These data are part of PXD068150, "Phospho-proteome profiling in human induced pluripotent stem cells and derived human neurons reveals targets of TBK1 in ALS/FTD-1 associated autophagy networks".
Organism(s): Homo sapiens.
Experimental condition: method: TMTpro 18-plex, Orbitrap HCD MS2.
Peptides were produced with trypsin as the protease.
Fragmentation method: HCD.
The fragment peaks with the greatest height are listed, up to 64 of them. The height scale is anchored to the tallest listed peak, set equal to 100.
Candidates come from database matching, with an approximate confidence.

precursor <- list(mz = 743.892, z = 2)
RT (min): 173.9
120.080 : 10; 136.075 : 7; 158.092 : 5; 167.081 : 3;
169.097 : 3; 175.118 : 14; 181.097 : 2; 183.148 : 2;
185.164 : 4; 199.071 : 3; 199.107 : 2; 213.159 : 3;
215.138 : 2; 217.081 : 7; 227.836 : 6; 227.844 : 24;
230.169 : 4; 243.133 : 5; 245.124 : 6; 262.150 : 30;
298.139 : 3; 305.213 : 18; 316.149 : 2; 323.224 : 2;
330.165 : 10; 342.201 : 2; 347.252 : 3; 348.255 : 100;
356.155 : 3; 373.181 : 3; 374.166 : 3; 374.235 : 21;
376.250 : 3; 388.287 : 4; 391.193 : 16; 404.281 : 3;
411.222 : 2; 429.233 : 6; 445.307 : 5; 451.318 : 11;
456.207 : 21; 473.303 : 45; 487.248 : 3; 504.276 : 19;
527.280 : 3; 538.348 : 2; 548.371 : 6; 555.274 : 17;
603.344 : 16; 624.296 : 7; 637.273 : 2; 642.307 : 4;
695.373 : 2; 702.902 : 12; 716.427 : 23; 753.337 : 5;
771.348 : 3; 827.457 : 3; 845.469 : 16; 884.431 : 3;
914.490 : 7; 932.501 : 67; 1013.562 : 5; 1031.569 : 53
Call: [TMTpro]-C[Trioxidation]VSELVIESR
Confidence: 0.90
Close rivals: none
PTMs: a TMTpro tag on the N-terminus and trioxidation on C1 | Calculated monoisotopic mass: 1485.7669 Da | Share of listed intensity explained: 59% | Backbone bonds with an ion: 9 of 9 | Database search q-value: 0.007 | Order not shown by the fragments: none
Marked peaks:
y1-NH3	158.092
y1	175.118
LV-CO internal	185.164
SE-H2O internal	199.071
LV internal	213.159
EL-CO internal	215.138
SE internal	217.081
EL internal	243.133
y2-NH3	245.124
y2	262.150
VSE-H2O internal	298.139
cleaved tag	305.213
VSE internal	316.149
SEL internal	330.165
ELV internal	342.201
y3-H2O	373.181
y3-NH3	374.166
y3	391.193
VSEL internal	429.233
b1	456.207
y4-NH3	487.248
y4	504.276
a2	527.280
b2	555.274
y5	603.344
b3-H2O	624.296
b3	642.307
y6	716.427
b4-H2O	753.337
b4	771.348
y7-H2O	827.457
y7	845.469
b5	884.431
y8-H2O	914.490
y8	932.501
y9-H2O	1013.562
y9	1031.569